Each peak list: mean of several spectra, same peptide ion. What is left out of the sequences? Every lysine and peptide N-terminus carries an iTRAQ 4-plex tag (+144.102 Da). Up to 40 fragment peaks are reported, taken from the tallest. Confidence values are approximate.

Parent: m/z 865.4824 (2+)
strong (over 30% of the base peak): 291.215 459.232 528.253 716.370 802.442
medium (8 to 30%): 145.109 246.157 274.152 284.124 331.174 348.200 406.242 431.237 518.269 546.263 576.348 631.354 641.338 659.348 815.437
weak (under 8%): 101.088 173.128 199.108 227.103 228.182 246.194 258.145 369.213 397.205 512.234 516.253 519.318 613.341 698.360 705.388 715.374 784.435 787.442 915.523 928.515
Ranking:
1) EGQSIGVIPEGIDK (99%)
Mods: only the fixed ones; Bond coverage: 12 of 13
Matched peaks: {"y1": 291.215, "b6": 716.370, "b3": 459.232, "b4-H2O": 528.253, "y6": 802.442, "b4": 546.263, "y2": 406.242, "cleaved tag": 145.109, "b1": 274.152, "y4": 576.348, "a3": 431.237, "a1": 246.157, "b7": 815.437, "b5-H2O": 641.338, "a4": 518.269, "a5": 631.354, "int PEG": 284.124, "b2": 331.174, "b5": 659.348, "a7": 787.442, "int PE": 227.103, "int PEGID": 512.234, "b6-H2O": 698.360, "y6-H2O": 784.435, "y7": 915.523, "y5": 705.388, "int PE-CO": 199.108, "int IPEG": 397.205, "int SIG": 258.145, "b8": 928.515}

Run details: organism=Arabidopsis thaliana. Fragmentation = HCD.